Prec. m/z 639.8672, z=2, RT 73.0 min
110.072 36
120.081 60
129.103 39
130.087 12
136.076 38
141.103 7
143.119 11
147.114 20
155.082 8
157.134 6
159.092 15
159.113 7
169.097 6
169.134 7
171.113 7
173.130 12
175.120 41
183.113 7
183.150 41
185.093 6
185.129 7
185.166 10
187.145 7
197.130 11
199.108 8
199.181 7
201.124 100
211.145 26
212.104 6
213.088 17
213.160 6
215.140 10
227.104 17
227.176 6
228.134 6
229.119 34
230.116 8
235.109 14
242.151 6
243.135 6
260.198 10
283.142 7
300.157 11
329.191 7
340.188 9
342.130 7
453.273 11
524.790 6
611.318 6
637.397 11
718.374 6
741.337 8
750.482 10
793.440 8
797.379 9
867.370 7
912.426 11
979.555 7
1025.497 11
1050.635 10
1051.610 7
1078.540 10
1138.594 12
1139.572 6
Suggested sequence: DIATQIYTILK
P(correct): 99%
Also possible: none found
Mods: none
Bonds covered: 6 of 10
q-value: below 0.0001
Precursor neutral mass: 1277.720 Da
Order taken from the database: D1-I2, T4-Q5, Y7-I9
Peak labels:
- 129.10: y1-H2O
- 130.09: y1-NH3
- 136.08: immonium Y
- 147.11: y1
- 201.12: a2
- 229.12: b2
- 260.20: y2
- 300.16: b3
- 637.40: y5
- 750.48: y6
- 1050.64: y9

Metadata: Digestion of the proteins employed trypsin. For these spectra the fragmentation method was HCD.